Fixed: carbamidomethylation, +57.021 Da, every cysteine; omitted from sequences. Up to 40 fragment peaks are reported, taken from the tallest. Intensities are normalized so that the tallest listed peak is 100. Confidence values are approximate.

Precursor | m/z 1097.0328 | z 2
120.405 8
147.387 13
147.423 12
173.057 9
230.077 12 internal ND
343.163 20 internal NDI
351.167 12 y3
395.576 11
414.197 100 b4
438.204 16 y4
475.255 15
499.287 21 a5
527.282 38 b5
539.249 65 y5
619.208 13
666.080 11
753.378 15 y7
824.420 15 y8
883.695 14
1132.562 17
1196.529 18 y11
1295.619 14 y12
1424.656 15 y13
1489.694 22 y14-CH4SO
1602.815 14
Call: IANDIIEEVDEQATITSM[Oxidation]GK 0.99
Modified residues: oxidation on M18
Monoisotopic mass: 2192.0518 Da
Error: -0.4 ppm
Intensity explained: 74%
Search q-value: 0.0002

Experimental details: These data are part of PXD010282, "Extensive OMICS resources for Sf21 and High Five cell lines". Organisms in this study: Spodoptera frugiperda and Trichoplusia ni. Experimental condition: strain: High Five; material: cells; extract: tryptic peptides, high pH reversed-phase prefractionated; method: MaxQuant Andromeda peak list, HCD FTMS. Enzyme: trypsin. The peak lists were processed by MaxQuant, which moves fragments of known charge to their 1+ m/z.